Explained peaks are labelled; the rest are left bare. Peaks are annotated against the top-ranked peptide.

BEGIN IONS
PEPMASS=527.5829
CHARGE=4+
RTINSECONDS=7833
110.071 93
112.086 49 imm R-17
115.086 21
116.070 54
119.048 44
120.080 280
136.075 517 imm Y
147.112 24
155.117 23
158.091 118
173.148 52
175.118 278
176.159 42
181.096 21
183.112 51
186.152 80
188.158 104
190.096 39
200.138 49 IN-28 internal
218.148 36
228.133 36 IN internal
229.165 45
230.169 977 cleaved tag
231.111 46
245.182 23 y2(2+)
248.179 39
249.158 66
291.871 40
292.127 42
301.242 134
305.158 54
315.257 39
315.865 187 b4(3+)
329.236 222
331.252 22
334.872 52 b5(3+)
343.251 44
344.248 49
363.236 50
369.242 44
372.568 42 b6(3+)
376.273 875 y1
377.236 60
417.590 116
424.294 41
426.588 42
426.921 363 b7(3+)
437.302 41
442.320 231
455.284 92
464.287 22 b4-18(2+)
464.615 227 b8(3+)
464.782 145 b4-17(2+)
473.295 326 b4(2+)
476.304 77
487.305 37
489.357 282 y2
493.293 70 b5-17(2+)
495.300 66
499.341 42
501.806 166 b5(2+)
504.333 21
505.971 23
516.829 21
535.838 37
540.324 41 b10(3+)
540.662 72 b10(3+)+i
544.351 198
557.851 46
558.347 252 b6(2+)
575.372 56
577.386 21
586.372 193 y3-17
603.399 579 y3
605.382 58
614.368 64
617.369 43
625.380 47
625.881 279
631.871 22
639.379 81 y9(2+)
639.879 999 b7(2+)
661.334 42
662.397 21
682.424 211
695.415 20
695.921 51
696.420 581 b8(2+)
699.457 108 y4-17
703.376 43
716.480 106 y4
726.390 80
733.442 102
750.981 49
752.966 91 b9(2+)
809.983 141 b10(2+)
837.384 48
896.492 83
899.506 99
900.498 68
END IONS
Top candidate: [TMT6plex]-RK[TMT6plex]SDGIYIINLK[TMT6plex] (near certain, 99%)
Modifications: a TMT 6/10/11-plex tag on the N-terminus, a TMT 6/10/11-plex tag on K2 and a TMT 6/10/11-plex tag on K12
Elemental formula: C88[13C]12H170N21[15N]3O24
Monoisotopic mass: 2106.3133 Da
Matched intensity: 60%
Cleavages seen: 9 of 11
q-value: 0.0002
Precursor neutral mass: 2106.302 Da
Order not shown by the fragments: R1-S3

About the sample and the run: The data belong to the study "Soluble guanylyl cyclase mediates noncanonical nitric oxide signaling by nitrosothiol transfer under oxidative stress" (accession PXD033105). Organisms in this study: Mus musculus and Rattus norvegicus. Proteins were subjected to digestion with trypsin. Instrument of acquisition: Q Exactive HF.